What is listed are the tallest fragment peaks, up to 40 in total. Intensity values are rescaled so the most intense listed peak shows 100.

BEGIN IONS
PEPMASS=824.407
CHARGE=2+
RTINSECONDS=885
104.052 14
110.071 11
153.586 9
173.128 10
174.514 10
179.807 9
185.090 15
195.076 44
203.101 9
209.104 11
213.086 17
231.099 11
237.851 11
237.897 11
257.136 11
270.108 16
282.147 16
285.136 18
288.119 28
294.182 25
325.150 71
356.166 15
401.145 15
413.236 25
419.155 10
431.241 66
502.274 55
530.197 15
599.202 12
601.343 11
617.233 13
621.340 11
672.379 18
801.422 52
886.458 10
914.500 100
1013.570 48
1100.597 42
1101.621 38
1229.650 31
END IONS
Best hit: ETGMESVIEAVAHFK - 99%
Mods: none
Molecular formula: C72H114N18O24S
Calculated monoisotopic mass: 1646.7974 Da
Explained intensity: 67%
Bonds covered: 12 of 14
Measured neutral mass: 1646.799 Da
Order not shown by the fragments: E1-T2, F14-K15
Fragment ions: y8 914.50; y3 431.24; y4 502.27; y7 801.42; y9 1013.57; y10 1100.60; y11 1229.65; b3 288.12; y2 294.18; internal VIEA 413.24; y6 672.38; b2-H2O 213.09; b3-H2O 270.11; b5-H2O 530.20; b4-H2O 401.15; imm M 104.05; b6-H2O 617.23; b2 231.10; imm H 110.07; y5 601.34; internal AH 209.10; b4 419.16; a2 203.10

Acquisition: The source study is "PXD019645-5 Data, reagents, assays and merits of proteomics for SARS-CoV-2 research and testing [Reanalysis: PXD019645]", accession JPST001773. Proteolysis was carried out with trypsin. Which instrument? Orbitrap Fusion Lumos.